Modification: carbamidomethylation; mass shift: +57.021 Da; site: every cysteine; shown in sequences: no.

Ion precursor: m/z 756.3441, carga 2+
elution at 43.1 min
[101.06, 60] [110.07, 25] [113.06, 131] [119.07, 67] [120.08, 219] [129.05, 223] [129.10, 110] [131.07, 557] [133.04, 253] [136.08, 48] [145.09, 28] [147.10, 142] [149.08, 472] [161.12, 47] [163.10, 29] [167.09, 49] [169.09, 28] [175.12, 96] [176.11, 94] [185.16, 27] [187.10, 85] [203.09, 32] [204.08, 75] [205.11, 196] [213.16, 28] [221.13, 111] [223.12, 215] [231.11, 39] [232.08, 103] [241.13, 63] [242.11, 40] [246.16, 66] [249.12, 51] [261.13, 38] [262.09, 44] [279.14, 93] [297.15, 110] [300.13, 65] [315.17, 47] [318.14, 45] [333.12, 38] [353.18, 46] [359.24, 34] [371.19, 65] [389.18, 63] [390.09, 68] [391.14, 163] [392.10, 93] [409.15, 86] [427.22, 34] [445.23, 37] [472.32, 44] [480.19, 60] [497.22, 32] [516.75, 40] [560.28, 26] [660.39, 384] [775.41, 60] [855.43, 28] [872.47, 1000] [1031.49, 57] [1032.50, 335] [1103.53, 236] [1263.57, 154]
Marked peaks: 120.08 is imm. F; 133.04 is imm. C(cam); 175.12 is y1+; 204.08 is internal CA-CO; 221.13 is a2+; 231.11 is b2-H2O+; 232.08 is internal CA; 246.16 is y2+; 249.12 is b2+; 262.09 is internal TC; 333.12 is internal TCA; 359.24 is y3+; 391.14 is b3-H2O+; 409.15 is b3+; 472.32 is y4+; 480.19 is b4+; 516.75 is y9++; 660.39 is y6+; 775.41 is y7+; 872.47 is y8+; 1032.50 is y9+; 1103.53 is y10+; 1263.57 is y11+
Sequence: FTCACPDGMLLAR
ID confidence: confident, 99%
Precursor error: +0.4 ppm
Explained intensity: 50%
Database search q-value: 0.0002
Order not shown by the fragments: F1-T2, G8-M9

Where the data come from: The biological material was derived from Homo sapiens. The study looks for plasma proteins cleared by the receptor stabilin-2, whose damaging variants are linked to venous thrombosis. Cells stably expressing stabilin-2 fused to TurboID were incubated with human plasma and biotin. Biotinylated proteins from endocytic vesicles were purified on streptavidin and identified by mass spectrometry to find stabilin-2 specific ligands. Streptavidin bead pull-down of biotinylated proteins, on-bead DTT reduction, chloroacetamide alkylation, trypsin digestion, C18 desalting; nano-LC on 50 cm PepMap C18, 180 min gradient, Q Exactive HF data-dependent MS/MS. Proteins were digested with trypsin. Fragmentation method: HCD.